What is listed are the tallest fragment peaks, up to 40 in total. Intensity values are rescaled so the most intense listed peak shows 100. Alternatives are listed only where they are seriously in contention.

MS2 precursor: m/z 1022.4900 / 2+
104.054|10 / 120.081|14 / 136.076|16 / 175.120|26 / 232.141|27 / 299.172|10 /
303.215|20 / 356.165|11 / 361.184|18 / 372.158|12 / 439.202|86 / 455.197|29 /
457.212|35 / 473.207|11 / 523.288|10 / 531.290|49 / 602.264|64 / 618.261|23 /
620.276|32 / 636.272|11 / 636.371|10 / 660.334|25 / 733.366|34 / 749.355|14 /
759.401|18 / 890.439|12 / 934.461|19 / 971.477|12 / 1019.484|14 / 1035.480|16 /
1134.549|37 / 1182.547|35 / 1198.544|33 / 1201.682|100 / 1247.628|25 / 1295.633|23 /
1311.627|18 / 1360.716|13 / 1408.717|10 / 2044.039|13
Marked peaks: y1 (175.120); y2 (232.141); y3 (361.184); y5 (531.290); y6 (660.334); y7 (759.401); y8 (890.439); y9 (1019.484); y10 (1182.547); y11 (1295.633); y12 (1408.717); b3 (372.158); b4 (473.207); b5 (636.272); b6 (749.355); b4-H2O (455.197); b5-H2O (618.261); imm. M (104.054); imm. Y (136.076)
Possible peptides: {"(pyro)-QIM(ox)TYLLYEMVEGLEGR": "confident, 99%"}
Chemical formula: C91H142N20O29S2
Calculated mass: 2042.9693 Da
Precursor error: -1.9 ppm
Observed mass: 2042.965 Da
Order taken from the database: Q1-M3, G13-L14

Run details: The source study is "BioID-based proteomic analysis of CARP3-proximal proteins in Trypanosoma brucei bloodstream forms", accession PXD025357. Sample origin: Trypanosoma brucei. Conditions of this sample: material: cells; time: bloodstream form. Cleaved with trypsin. MS instrument: Q Exactive. Processing: isotope clusters collapsed and converted to charge 1; other peaks left as measured.